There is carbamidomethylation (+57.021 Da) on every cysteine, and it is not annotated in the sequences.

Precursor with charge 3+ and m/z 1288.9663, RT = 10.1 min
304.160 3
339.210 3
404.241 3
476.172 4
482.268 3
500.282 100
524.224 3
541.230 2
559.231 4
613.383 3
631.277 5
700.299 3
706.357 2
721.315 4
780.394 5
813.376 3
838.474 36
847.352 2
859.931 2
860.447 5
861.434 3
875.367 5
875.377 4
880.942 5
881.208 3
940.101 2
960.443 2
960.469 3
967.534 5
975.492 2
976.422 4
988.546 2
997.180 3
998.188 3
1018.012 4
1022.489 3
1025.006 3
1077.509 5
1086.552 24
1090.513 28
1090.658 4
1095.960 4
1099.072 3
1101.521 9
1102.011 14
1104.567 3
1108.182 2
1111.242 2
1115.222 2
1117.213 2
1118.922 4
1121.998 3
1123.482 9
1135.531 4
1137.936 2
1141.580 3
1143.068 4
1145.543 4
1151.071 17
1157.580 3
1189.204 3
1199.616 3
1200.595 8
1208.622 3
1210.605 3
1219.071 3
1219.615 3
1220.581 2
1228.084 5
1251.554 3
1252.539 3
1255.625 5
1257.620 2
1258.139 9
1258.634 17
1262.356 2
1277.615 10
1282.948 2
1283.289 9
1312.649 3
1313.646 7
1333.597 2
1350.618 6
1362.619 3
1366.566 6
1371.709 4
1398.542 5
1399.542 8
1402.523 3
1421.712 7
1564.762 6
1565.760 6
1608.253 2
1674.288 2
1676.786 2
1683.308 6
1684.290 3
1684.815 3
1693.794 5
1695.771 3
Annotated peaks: 304.16: y(2) +ER, 500.28: y(4) +PV, 838.47: y(7) +PQI, 967.53: y(8) +E, 1141.58: y(10) +SS, 1255.63: y(12) +GG, 1312.65: y(13) +G, 706.36: y(14)++ +V, 880.94: y(17)++ +TTF, 1086.55: y(21)++, 1151.07: y(22)++ +E, 1258.14: y(24)++ +TL, 1371.71: y(26)++ +QV, 559.23: b(5), 875.38: b(9), 976.42: b(10) +T, 1123.48: b(11) +F, 1251.55: b(12) +Q, 1350.62: b(13) +V, 1564.76: b(15) +TL, 1693.79: b(16) +E, 482.27: y(4)-H2O, 1565.76: y(30)-H2O++, 541.23: b(5)-H2O, 1333.60: b(13)-NH3, 1676.79: b(16)-NH3, 1282.95: prec-H2O+++, 1283.29: prec-NH3+++, 1258.63: y(24)++ 13C
Proposed peptides:
1) ESDINASGTTFQVTLEPQSVTTFVGGGSSEPQIPVER [90%]
Modified residues: none
Theoretical neutral mass: 3863.8701 Da
Matched intensity: 50%
Cleavages seen: 17 of 36
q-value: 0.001
Protein's organism: Acetivibrio thermocellus
Order not fixed by the main ion series: E1-N5, A6-T9, T14-L15, P17-V20, T21-F23, P31-I33, P34-V35, E36-R37

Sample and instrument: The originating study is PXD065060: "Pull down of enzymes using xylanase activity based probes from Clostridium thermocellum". Sample origin: Acetivibrio thermocellus DSM 2360. The protein sample was treated with trypsin for digestion. MS/MS acquired on timsTOF HT.